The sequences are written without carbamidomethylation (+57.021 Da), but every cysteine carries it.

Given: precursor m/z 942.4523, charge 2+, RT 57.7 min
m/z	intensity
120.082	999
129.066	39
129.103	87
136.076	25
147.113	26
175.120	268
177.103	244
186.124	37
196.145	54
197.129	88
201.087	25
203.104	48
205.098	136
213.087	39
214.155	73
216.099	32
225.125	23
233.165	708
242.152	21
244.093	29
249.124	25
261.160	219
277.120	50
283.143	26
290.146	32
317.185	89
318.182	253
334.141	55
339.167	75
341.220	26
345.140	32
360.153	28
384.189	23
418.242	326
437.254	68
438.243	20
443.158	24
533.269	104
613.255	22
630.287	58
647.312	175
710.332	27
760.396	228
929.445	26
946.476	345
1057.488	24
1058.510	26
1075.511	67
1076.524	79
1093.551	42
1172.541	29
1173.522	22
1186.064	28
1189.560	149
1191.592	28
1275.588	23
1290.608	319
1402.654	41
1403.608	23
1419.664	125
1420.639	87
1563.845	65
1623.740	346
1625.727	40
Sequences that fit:
1. FIGFETNEWLNDKDR [99%]
Modified residues: none; Monoisotopic mass: 1882.8850 Da; Precursor mass error: +2.7 ppm; Explained intensity: 78%; Bond coverage: 13 of 14; Protein: CoA-transferase subunit beta (gctB, A0A0B7GUQ3); Location: 87-101; Neutral mass: 1882.890 Da
Peak labels:
120.082	999	F immonium
129.066	39	?
129.103	87	?
136.076	25	?
147.113	26	?
175.120	268	y1
177.103	244	int GF-CO
186.124	37	?
196.145	54	?
197.129	88	?
201.087	25	?
203.104	48	?
205.098	136	int GF
213.087	39	?
214.155	73	?
216.099	32	int TN
225.125	23	?
233.165	708	a2
242.152	21	?
244.093	29	int NE
249.124	25	int FE-CO
261.160	219	b2
277.120	50	int FE
283.143	26	?
290.146	32	y2
317.185	89	?
318.182	253	b3
334.141	55	int GFE
339.167	75	?
341.220	26	?
345.140	32	int ETN
360.153	28	?
384.189	23	?
418.242	326	y3
437.254	68	?
438.243	20	?
443.158	24	?
533.269	104	y4
613.255	22	?
630.287	58	y5-NH3
647.312	175	y5
710.332	27	y11++
760.396	228	y6
929.445	26	y7-NH3
946.476	345	y7
1057.488	24	?
1058.510	26	?
1075.511	67	y8
1076.524	79	?
1093.551	42	?
1172.541	29	y9-NH3
1173.522	22	?
1186.064	28	?
1189.560	149	y9
1191.592	28	?
1275.588	23	?
1290.608	319	y10
1402.654	41	?
1403.608	23	?
1419.664	125	y11
1420.639	87	?
1563.845	65	?
1623.740	346	y13
1625.727	40	?

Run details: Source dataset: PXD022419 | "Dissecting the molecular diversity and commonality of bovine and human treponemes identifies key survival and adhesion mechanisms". Sample details: material: cell pellet. Proteins were subjected to digestion with trypsin. The instrument in this experiment was Q Exactive.